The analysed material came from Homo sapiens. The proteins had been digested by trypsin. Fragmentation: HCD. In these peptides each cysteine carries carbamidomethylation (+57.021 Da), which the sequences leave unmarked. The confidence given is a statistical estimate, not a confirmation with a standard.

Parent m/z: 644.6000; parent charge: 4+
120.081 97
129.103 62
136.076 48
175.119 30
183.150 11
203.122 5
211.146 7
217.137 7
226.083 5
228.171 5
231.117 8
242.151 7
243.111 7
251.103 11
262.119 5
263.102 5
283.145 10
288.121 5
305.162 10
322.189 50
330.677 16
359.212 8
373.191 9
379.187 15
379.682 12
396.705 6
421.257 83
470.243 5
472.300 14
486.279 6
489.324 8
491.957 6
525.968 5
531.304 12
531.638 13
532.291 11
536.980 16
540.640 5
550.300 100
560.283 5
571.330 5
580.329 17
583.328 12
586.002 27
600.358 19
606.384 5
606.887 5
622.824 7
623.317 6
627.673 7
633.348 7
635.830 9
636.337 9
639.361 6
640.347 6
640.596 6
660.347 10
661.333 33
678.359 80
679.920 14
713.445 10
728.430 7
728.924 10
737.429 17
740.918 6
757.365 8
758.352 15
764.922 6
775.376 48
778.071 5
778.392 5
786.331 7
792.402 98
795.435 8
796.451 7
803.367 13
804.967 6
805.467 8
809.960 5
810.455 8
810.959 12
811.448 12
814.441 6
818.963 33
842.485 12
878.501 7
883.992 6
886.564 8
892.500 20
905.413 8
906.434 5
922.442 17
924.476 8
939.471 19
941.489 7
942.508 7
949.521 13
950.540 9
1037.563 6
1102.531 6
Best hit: KVMLQLEKKLFDYFNQEVFR
Certainty: 99%
Modified residues: none
Precursor mass error: +1.6 ppm
Matched intensity: 70%
Cleavages seen: 16 of 19
Taxon: Homo sapiens
Observed mass: 2574.371 Da
Explained peaks:
120.081  immonium F
136.076  immonium Y
175.119  y1
203.122  internal VM-CO
211.146  b2-NH3
228.171  b2
231.117  internal VM
242.151  internal LQ
243.111  internal NQ
262.119  internal FN
263.102  internal FD
305.162  y2-NH3
322.189  y2
330.677  y5-H2O^2+
359.212  b3
373.191  internal MLQ
396.705  y6^2+
421.257  y3
470.243  y7^2+
472.300  b4
486.279  internal MLQL
491.957  b12^3+
532.291  y4-H2O
550.300  y4
583.328  b5-NH3
600.358  b5
606.384  b10^2+
606.887  b10^2+ isotope
633.348  b15^3+
640.347  prec-NH3^4+
640.596  prec-NH3^4+ isotope
660.347  y5-H2O
661.333  y5-NH3
678.359  y5
679.920  b11^2+
713.445  b6
728.430  b12-H2O^2+
728.924  b12-NH3^2+
737.429  b12^2+
775.376  y6-NH3
792.402  y6
809.960  b13-H2O^2+
810.455  b13-NH3^2+
810.959  b13-NH3^2+ isotope
818.963  b13^2+
842.485  b7
883.992  b14-NH3^2+
892.500  b14^2+
922.442  y7-NH3
939.471  y7
949.521  b15^2+
1102.531  y8